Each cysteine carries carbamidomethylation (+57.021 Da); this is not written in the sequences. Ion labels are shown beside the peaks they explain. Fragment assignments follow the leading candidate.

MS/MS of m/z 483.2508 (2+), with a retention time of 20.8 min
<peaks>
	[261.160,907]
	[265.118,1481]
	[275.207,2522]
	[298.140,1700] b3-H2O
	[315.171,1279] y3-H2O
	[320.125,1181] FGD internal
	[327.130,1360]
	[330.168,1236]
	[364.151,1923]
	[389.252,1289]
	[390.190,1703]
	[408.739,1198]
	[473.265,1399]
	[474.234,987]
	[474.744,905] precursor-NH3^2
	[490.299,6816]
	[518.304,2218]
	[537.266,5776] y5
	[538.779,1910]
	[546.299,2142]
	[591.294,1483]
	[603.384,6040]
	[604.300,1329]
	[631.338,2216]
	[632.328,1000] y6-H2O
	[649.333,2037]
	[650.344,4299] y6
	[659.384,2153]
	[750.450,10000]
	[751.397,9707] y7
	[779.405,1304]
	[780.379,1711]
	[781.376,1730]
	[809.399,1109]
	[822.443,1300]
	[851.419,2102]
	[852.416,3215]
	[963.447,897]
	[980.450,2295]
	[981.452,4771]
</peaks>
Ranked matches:
* DVTLFGDAK, probability 0.90
Mods: none
Elemental formula: C43H68N10O15
Calculated mass: 964.4866 Da
Precursor error: +0.5 ppm
Backbone bonds with an ion: 3 of 8
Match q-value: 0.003
Protein: Luciferase-like monooxygenase family protein (MXAN_3937, Q1D5F6)
Position in protein: 44-52
Protein's organism: Myxococcus xanthus
Measured neutral mass: 964.487 Da
Residues whose order the peaks leave open: D1-V2, F5-K9
Probably co-isolated: SEFLTITR, charge 2, m/z 483.77; its peaks: b3 364.151, y3 389.252, y4 490.299, y5 603.384, y6 750.450

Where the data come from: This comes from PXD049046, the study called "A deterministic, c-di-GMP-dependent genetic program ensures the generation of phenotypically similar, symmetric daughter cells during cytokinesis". In terms of species, the sample is from Myxococcus xanthus. The sample: material: cells; treatment: biotin 100 µM and cephalexin 35 µg/ml; time: 4 h; medium: 1% CTT liquid medium; extract: streptavidin enrichment of biotinylated proteins, on-bead tryptic digest. Proteins were proteolysed with trypsin. The peptide ions were fragmented by HCD; the mass spectrometer was Orbitrap Exploris 480.